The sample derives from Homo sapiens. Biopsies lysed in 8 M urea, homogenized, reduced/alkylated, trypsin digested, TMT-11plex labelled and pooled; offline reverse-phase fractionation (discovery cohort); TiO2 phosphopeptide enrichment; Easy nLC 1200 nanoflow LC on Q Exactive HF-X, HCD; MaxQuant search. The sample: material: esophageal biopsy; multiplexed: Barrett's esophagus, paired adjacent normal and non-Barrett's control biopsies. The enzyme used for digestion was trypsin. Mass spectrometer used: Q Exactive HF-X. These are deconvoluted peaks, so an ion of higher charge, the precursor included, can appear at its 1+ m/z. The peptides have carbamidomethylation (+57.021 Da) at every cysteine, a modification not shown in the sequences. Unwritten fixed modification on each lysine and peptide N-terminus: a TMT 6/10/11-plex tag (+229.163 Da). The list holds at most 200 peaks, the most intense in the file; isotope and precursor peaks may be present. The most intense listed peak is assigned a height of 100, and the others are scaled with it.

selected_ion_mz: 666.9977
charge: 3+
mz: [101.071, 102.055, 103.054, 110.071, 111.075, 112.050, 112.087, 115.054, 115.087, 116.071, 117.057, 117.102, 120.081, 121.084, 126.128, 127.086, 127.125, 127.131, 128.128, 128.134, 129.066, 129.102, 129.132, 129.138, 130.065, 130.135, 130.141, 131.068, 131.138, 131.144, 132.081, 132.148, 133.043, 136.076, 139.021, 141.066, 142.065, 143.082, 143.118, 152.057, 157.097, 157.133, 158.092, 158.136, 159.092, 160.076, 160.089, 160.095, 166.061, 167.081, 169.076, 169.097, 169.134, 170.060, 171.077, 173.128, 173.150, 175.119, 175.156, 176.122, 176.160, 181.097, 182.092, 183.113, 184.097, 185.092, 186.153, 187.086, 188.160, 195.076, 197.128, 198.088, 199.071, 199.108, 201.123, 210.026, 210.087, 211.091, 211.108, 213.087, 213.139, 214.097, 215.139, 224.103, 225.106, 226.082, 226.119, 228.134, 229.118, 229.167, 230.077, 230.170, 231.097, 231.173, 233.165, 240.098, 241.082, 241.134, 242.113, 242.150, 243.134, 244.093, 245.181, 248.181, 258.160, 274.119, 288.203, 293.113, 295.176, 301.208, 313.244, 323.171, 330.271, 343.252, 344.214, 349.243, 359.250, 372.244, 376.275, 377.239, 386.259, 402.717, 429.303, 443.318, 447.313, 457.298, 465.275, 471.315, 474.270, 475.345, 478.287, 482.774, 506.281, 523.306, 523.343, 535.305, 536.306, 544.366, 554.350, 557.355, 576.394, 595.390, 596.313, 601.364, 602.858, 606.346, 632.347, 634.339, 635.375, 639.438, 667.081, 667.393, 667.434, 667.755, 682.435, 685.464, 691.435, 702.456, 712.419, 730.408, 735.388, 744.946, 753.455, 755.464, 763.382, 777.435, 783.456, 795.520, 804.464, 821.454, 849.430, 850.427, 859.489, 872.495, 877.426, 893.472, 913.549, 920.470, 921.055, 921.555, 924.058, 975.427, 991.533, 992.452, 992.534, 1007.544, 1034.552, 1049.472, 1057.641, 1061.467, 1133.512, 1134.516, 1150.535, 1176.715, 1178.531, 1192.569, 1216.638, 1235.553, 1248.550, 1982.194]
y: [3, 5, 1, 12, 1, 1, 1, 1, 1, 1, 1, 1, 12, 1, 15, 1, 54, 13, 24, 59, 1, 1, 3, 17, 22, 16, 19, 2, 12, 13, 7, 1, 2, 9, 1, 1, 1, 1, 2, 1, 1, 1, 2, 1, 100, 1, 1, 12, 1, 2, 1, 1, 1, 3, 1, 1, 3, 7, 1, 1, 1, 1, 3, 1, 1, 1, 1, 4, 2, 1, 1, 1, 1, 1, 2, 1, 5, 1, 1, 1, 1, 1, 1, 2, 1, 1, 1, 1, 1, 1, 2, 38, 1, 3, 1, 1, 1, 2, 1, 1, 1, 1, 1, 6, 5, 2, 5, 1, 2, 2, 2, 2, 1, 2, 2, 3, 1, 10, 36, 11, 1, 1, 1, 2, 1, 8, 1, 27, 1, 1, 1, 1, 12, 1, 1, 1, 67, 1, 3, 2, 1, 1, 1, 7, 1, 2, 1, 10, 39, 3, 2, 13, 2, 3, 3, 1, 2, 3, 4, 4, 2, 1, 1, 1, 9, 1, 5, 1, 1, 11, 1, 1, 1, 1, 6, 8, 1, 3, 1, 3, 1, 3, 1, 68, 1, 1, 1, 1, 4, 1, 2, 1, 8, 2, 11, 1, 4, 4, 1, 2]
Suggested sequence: FEQENDWWVCK
Probability correct: 0.99
Next best: none
Mods: only the fixed ones
Chemical formula: C86[13C]8H133N19[15N]2O25S
Precursor error: +0.1 ppm
Intensity explained: 68%
Backbone bonds with an ion: 10 of 10
Source protein: Actin-related protein 2/3 complex subunit 1B (ARPC1B, O15143)
Location: 125-135
Protein's organism: Homo sapiens
Observed mass: 1997.971 Da
Stretches of unproven order: none
Fragment ions: 101.071 [Q immonium]; 102.055 [E immonium]; 120.081 [F immonium]; 121.084 [F immonium M+1]; 126.128 [reporter]; 127.125 [reporter]; 127.131 [reporter]; 128.128 [reporter]; 128.134 [reporter]; 129.132 [reporter]; 129.138 [reporter]; 130.135 [reporter]; 130.141 [reporter]; 131.138 [reporter]; 131.144 [reporter]; 132.148 [reporter M+1]; 133.043 [C(cam) immonium]; 159.092 [W immonium]; 160.095 [W immonium M+1]; 226.082 [internal EN-H2O]; 230.077 [internal ND]; 230.170 [whole tag]; 231.173 [whole tag M+1]; 244.093 [internal EN]; 349.243 [a1]; 359.250 [y1-NH3]; 376.275 [y1]; 377.239 [b1]; 402.717 [y4-NH3^2]; 478.287 [a2]; 506.281 [b2]; 536.306 [y2]; 606.346 [a3]; 634.339 [b3]; 635.375 [y3]; 735.388 [a4]; 763.382 [b4]; 821.454 [y4]; 849.430 [a5]; 877.426 [b5]; 975.427 [b6-NH3]; 992.452 [b6]; 1150.535 [a7]; 1178.531 [b7]